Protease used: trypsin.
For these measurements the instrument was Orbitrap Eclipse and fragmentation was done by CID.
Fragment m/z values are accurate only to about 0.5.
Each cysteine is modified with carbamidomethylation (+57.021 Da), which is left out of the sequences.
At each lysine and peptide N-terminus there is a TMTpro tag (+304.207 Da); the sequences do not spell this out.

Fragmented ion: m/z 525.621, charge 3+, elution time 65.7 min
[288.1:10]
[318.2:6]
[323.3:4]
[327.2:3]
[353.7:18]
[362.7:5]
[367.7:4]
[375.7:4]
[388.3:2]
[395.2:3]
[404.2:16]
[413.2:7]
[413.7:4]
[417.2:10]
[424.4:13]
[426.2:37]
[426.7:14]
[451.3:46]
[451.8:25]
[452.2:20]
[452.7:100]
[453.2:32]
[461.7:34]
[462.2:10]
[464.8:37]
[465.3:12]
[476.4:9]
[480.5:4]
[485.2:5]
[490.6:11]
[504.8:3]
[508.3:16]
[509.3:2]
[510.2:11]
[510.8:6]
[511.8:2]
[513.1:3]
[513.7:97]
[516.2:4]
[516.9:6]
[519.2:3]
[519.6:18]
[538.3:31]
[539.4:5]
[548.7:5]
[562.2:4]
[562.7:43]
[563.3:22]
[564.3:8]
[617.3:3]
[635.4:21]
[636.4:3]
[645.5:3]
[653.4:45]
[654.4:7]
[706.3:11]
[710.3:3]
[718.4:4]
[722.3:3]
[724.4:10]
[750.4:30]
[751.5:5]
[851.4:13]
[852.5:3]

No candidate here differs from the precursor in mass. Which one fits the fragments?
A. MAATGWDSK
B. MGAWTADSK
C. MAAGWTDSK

B fits best.

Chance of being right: 0.99
Ion assignments: y1 at 451.3, y2 at 538.3, y3 at 653.4, y4 at 724.4, y4++ at 362.7, y5++ at 413.2, b4 at 750.4, b4++ at 375.7, b5 at 851.4, b5++ at 426.2, b6++ at 461.7, b8++ at 562.7, y3-H2O at 635.4, y5-H2O++ at 404.2, b5-H2O++ at 417.2, b6-H2O++ at 452.7, b7-H2O++ at 510.2, a2 at 465.3, y2 13C at 539.4, y3 13C at 654.4, b4 13C at 751.5, b5 13C at 852.5